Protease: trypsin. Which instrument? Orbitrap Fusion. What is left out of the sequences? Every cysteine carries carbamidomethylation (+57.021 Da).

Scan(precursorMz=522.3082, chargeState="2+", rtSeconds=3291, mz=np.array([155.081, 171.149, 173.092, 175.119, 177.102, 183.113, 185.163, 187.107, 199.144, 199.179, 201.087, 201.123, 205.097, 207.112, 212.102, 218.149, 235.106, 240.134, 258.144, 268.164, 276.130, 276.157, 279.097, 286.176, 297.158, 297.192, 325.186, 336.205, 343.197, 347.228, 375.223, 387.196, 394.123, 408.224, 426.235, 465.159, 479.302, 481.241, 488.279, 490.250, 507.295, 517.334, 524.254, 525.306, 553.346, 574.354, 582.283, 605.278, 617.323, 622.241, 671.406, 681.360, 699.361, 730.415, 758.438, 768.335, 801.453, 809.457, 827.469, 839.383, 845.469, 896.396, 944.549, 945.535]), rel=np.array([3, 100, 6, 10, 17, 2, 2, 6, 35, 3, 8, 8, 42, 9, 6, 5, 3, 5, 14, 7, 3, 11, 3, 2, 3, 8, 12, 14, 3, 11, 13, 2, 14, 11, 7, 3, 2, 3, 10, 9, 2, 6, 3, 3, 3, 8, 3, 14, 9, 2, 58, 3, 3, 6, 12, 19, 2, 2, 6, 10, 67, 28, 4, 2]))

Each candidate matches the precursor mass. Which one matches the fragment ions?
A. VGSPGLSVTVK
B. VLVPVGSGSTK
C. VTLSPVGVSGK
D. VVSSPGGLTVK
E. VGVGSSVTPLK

Answer D: VVSSPGGLTVK. Matched b and y fragment ions: 2 for A, 1 for B, 3 for C, 9 for D and 1 for E.

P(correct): 0.99
Peak identities:
155.081,PG internal
171.149,a2
183.113,TV-H2O internal
187.107,VS internal
199.144,b2
201.123,TV internal
212.102,PGG internal
268.164,b3-H2O
286.176,b3
325.186,PGGL internal
336.205,y7 2+
347.228,y3
426.235,PGGLT internal
517.334,y5
574.354,y6
671.406,y7
758.438,y8
845.469,y9
Probably mixed in: FGAYDDVEK (2+), giving b2 205.097, y3 375.223, y4 490.250, y5 605.278, y6 768.335, y8 896.396